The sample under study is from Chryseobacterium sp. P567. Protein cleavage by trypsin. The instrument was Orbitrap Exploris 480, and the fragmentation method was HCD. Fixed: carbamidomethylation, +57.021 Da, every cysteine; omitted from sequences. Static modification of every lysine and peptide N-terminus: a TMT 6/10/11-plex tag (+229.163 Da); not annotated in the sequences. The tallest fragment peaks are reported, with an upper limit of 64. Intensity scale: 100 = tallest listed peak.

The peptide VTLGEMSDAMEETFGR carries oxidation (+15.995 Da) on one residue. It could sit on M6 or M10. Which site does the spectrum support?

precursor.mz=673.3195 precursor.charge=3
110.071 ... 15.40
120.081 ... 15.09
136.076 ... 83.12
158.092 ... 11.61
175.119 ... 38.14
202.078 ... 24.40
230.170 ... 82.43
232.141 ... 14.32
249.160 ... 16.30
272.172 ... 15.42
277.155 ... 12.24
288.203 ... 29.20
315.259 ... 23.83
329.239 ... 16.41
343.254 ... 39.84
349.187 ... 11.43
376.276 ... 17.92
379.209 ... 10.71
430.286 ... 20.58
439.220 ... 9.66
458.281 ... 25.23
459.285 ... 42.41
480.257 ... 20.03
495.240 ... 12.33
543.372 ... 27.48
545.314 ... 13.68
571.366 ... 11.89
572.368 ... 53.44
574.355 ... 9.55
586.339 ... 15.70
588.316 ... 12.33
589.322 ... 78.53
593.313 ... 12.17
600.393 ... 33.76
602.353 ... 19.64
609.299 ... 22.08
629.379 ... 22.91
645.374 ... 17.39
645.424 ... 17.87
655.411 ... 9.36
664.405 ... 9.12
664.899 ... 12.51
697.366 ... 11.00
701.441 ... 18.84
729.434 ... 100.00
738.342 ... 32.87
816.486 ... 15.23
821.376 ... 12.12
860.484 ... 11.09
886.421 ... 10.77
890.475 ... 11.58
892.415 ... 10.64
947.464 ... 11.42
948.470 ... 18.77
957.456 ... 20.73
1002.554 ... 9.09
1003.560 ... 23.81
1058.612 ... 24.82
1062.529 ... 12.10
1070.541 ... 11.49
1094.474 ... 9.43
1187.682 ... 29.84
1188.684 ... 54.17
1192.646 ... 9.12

The site is M10, that is, VTLGEMSDAM(+15.99)EETFGR. Modification at M10 explains b6 at 860.484 and b8 at 1062.529; modification at M6 does not.

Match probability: 0.98
Matched peaks: [(175.12, "y1"), (232.14, "y2"), (379.21, "y3"), (480.26, "y4"), (609.30, "y5"), (738.34, "y6"), (329.24, "b1"), (430.29, "b2"), (543.37, "b3"), (600.39, "b4"), (729.43, "b5"), (860.48, "b6"), (1062.53, "b8"), (158.09, "y1-NH3"), (821.38, "y7-CH4SO"), (892.42, "y8-CH4SO"), (1094.47, "y10-CH4SO"), (701.44, "a5"), (120.08, "immonium F"), (230.17, "cleaved tag")]